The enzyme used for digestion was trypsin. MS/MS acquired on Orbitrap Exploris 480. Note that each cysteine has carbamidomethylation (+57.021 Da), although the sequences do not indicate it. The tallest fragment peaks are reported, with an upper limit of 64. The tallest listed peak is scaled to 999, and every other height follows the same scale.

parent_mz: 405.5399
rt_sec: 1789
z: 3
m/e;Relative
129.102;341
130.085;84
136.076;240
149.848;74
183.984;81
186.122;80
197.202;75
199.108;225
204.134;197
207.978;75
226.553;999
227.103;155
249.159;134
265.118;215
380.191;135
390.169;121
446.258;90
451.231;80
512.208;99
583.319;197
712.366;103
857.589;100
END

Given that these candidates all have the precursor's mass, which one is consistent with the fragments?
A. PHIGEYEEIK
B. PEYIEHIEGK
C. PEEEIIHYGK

B
Per candidate, the matched b and y ions number 0 for A, 6 for B and 2 for C.

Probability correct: 99%
Peak identities: y2 (204.134) | y4 (446.258) | y5 (583.319) | y6 (712.366) | b2 (227.103) | b3 (390.169) | y1-H2O (129.102) | y1-NH3 (130.085) | y2-H2O (186.122) | a2 (199.108) | internal IEH (380.191) | imm(Y) (136.076)